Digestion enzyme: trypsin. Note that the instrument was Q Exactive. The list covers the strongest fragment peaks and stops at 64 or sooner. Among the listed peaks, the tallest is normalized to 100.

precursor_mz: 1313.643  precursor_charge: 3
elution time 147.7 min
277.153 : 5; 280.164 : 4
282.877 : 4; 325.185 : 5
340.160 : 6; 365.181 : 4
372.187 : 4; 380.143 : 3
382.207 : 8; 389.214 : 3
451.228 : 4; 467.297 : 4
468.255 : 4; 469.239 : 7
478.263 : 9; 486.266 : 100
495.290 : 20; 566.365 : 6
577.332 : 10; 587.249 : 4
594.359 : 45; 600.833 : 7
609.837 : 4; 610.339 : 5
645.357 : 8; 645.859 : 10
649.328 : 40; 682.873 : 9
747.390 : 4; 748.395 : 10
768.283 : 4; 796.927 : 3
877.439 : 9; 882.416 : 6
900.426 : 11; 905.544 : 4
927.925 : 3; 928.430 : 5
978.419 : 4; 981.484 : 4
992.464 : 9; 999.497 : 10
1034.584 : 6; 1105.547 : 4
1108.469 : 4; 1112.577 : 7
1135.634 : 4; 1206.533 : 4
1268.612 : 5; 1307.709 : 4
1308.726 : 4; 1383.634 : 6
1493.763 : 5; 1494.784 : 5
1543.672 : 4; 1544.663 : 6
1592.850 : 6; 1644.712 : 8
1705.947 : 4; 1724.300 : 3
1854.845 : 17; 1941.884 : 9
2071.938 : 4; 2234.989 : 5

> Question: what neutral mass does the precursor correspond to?
That works out to 3937.907 Da: (m/z − 1.00728) × 3.

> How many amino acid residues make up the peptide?
A total of 35 residues.

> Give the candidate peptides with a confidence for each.
NPLGLVPTLETTAGEVIYESPITC[Carbamidomethyl]DYLDEVYPQNK - firm, 99%

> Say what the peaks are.
486.266 = y4, 594.359 = b6, 649.328 = y5, 495.290 = b5, 1854.845 = y15, 577.332 = b6-NH3, 748.395 = y6, 1941.884 = y16, 877.439 = y7, 478.263 = b5-NH3, 992.464 = y8, 1644.712 = y13, 382.207 = b4, 469.239 = y4-NH3, 1383.634 = y11, 340.160 = internal PQN, 566.365 = a6, 1034.584 = b10, 1592.850 = b16, 1544.663 = y12 iso1, 928.430 = y15(2+) iso1, 325.185 = b3, 1268.612 = y10, 277.153 = internal IY, 587.249 = internal PITC[Carbamidomethyl]D, 1307.709 = b13, 1105.547 = y9, 905.544 = b9, 467.297 = a5, 1705.947 = b17, 468.255 = y4-H2O, 1135.634 = b11, 1543.672 = y12, 365.181 = b4-NH3, 372.187 = y3-NH3, 927.925 = y15(2+), 389.214 = y3, 380.143 = internal YES

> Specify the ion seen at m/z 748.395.
m/z 748.395 represents y6, namely the last 6 residues (VYPQNK), charge 1+.